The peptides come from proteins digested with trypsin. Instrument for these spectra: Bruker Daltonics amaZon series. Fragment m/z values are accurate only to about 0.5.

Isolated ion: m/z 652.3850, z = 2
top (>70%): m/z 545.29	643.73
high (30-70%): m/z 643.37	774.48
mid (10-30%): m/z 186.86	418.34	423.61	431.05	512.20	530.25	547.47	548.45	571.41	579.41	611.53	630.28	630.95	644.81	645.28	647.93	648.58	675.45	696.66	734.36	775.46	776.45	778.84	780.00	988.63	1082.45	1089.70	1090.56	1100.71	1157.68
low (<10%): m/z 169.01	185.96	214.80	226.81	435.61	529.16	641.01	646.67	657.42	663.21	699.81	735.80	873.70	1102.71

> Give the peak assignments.
y4 (418.34) | y5 (547.47) | y6 (675.45) | y7 (774.48) | y8 (873.70) | y9 (988.63) | y10 (1089.70) | y10^2 (545.29) | b5 (530.25) | b10 (1100.71) | b11 (1157.68) | b11^2 (579.41) | y2-H2O (185.96) | y6-H2O (657.42) | p-H2O^2 (643.73) | y7 M+1 (775.46)

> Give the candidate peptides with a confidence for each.
TITDVVKETIGK
Confidence in the match: almost certain
Close rivals: none close